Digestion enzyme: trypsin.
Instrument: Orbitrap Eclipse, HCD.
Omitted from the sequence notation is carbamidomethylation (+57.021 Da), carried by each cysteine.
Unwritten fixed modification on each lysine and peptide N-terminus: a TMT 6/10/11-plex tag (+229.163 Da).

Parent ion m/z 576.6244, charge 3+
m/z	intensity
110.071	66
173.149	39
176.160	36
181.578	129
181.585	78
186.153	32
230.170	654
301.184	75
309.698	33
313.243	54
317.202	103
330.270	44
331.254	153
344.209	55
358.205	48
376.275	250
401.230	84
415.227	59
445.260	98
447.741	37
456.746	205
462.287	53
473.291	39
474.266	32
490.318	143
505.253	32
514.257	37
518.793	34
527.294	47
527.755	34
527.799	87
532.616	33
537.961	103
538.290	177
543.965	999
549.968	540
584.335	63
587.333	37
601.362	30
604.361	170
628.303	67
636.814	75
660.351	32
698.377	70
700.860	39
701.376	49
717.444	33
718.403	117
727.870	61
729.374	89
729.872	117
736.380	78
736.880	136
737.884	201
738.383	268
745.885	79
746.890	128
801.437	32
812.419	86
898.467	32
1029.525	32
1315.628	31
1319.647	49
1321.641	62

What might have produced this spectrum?
SQRNNT(ph)NNNK (prob. 0.99)

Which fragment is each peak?
376.28 is y1 | 490.32 is y2 | 604.36 is y3 | 718.40 is y4 | 317.20 is b1 | 445.26 is b2 | 601.36 is b3 | 301.18 is b3++ | 358.21 is b4++ | 415.23 is b5++ | 473.29 is y2-NH3 | 587.33 is y3-NH3 | 701.38 is y4-NH3 | 801.44 is y5-H3PO4 | 1029.53 is y7-H3PO4 | 584.34 is b3-NH3 | 698.38 is b4-NH3 | 812.42 is b5-NH3 | 456.75 is b6-H3PO4++ | 543.97 is prec-H3PO4+++ | 230.17 is intact tag